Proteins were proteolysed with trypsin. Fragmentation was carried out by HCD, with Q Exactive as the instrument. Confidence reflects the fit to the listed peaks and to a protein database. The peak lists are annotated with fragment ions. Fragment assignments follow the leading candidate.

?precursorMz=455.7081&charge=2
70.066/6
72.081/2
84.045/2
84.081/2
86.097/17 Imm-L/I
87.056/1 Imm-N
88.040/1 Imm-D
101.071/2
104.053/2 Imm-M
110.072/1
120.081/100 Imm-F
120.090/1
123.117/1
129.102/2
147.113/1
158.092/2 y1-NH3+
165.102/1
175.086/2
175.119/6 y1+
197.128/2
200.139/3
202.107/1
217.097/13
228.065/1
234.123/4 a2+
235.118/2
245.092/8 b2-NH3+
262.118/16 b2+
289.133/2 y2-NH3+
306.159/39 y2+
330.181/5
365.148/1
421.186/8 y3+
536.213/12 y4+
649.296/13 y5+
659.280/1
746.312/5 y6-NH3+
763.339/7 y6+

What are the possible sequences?
FNIDDMR (prob. 99%)

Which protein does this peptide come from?
Phenylalanine--tRNA ligase alpha subunit (pheS, A3DBX6, Acetivibrio thermocellus), residues 320 to 326; the same sequence is also encoded elsewhere (other genes: 1).

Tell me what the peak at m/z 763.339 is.
m/z 763.339, ion y6+, the last 6 residues (NIDDMR), charge 1+.

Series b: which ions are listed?
b2.

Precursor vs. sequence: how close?
Compared with the calculated m/z (455.7080), the error amounts to +0.2 ppm.